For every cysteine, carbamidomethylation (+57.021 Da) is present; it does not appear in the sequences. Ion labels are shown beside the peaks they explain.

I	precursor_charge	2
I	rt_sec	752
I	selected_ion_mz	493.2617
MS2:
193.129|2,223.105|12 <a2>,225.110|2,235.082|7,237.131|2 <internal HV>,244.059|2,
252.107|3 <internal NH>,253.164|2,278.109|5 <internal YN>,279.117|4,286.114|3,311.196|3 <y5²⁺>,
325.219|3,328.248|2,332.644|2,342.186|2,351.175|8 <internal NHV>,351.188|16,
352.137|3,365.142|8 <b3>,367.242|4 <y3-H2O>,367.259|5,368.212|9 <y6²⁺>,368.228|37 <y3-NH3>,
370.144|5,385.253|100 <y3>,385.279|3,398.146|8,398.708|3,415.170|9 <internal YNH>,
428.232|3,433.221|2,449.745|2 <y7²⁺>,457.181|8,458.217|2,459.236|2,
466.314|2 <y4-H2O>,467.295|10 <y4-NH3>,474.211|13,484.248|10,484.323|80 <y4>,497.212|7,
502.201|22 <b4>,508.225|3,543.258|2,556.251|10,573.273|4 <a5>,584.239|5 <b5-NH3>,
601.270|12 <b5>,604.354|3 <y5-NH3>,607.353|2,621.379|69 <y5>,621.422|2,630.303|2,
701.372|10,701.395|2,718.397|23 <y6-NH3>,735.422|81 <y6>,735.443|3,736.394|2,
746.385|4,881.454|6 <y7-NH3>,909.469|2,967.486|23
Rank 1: SYNHVPLR, 99%
Modified residues: none; Chemical formula: C44H68N14O12; Bond coverage: 5 of 7; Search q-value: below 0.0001; Measured neutral mass: 984.509 Da; Order taken from the database: P6-R8

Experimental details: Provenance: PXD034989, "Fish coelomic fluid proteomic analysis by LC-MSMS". Digest: trypsin. The measurements were made on timsTOF Pro.